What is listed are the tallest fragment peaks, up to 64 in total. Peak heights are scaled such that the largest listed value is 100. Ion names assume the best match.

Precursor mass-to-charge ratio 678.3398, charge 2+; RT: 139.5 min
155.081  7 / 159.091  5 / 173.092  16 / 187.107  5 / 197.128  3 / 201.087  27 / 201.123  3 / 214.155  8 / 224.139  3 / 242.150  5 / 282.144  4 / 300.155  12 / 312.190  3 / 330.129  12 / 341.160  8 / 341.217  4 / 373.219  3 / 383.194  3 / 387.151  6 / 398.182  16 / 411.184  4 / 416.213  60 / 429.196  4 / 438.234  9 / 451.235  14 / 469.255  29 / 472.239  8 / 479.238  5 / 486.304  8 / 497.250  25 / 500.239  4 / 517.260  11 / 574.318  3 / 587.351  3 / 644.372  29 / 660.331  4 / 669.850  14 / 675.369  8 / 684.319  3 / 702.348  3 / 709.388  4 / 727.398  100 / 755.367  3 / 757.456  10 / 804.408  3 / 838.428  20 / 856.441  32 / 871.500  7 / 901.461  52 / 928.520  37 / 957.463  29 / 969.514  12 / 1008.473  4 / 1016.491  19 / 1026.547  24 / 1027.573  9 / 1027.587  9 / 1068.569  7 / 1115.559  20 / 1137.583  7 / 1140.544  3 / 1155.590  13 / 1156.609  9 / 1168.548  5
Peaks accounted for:
416.213 → y4
517.260 → y5 +T
727.398 → y7 +PL
856.441 → y8 +E
1026.547 → y10 +GL
1155.590 → y11 +E
201.087 → b2 +AE
330.129 → b3 +E
387.151 → b4 +G
500.239 → b5 +L
709.388 → y7-H2O
838.428 → y8-H2O
1137.583 → y11-H2O
173.092 → a2
472.239 → a5
155.081 → internal-PG
282.144 → internal-EGL-H2O
300.155 → internal-EGL
312.190 → internal-PLT
429.196 → internal-EEGL
ID: AEEGLEPLTPGDK, 99%
Mods: none; Elemental formula: C58H94N14O23; Theoretical neutral mass: 1354.6616 Da; Error: +2.5 ppm; Intensity explained: 45%; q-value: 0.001; Source protein: Large ribosomal subunit protein uL24 (rplX, A0A0V8RY30); Position in protein: 32-44; Taxon: Schaalia odontolytica; Residues the ladder does not order: A1-E2, P7-L8, P10-K13

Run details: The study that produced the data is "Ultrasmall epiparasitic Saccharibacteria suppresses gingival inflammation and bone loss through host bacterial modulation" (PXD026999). The sample was sourced from Schaalia odontolytica. Protein cleavage by trypsin. Which instrument? Orbitrap Fusion.